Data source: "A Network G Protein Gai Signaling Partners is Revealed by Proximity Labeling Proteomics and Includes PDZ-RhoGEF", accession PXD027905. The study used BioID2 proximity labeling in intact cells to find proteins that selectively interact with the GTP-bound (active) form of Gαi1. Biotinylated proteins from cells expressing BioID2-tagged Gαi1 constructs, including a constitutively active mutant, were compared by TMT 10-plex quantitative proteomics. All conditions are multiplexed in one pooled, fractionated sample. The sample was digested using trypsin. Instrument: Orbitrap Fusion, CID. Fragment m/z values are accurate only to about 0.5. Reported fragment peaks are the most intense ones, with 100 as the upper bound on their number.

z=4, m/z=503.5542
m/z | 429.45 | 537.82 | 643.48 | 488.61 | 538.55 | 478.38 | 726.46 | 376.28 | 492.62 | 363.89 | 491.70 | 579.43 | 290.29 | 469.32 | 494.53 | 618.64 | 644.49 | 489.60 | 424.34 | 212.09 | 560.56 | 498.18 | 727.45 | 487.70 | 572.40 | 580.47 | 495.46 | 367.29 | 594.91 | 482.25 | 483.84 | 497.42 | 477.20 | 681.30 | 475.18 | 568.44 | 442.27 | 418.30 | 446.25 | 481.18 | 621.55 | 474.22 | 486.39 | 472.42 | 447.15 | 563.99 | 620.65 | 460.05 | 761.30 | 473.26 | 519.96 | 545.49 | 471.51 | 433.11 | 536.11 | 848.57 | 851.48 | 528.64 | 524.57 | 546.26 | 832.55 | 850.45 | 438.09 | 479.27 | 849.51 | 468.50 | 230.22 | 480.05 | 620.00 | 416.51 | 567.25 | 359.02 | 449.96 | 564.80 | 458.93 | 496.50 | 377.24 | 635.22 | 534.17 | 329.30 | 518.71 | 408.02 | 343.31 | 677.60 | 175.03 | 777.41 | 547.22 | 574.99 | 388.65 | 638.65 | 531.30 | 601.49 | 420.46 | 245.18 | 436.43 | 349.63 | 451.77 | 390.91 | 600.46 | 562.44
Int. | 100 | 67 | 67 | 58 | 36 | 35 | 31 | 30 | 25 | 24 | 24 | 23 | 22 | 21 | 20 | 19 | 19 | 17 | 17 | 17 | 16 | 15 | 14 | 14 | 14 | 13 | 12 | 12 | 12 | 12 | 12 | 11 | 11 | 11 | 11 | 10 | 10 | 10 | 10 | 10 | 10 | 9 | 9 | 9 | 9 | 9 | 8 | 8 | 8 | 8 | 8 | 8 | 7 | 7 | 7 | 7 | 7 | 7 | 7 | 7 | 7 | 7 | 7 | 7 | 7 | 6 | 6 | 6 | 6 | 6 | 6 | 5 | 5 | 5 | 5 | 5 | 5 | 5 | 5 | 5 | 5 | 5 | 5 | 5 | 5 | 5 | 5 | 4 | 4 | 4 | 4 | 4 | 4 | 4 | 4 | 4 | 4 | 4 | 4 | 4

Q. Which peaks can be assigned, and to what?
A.
ion	m/z
b3^2	290.29
b1	329.30
b4^2	363.89
y2^2	367.29
y1	376.28
y1 13C	377.24
b2-H2O	424.34
y7^3	429.45
b2	442.27
b6^2	469.32
y8^3	478.38
y5^2	537.82
b3	579.43
y6^2	594.91
y7^2	643.48
b4	726.46
b4 13C	727.45
y3	848.57

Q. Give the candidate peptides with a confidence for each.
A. (+229.16)-VLHFPNPEDK(+229.16)K(+229.16)
Estimated probability: 0.99
Not ruled out: none close